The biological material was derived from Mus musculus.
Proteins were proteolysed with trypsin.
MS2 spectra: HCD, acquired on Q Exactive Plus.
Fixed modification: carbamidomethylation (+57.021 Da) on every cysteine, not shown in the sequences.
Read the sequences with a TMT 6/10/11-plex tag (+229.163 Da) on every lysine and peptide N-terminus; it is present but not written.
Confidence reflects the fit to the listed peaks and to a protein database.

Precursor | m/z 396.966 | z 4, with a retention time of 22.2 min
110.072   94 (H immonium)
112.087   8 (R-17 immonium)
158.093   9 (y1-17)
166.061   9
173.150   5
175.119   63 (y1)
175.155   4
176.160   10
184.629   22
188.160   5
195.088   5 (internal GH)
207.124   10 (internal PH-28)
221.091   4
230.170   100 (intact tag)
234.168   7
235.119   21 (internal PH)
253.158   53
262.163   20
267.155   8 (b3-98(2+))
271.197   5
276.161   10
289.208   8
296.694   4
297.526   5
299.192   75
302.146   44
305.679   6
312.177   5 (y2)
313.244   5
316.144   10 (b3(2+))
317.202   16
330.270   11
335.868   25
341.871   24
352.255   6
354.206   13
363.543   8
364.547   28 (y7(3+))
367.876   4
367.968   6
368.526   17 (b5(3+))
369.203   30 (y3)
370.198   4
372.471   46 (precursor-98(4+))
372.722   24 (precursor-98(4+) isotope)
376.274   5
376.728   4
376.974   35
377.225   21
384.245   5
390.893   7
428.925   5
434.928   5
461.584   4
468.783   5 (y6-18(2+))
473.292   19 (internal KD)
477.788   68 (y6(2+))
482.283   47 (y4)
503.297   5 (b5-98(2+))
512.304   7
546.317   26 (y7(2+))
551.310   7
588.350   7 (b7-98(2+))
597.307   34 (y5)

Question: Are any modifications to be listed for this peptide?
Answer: Yes, the peptide has phosphorylation on S1.

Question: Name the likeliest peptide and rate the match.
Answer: S[Phospho]PHKDLGHR
Confidence in the match: very high
Competing matches: -

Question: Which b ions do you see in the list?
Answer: b3 and b5.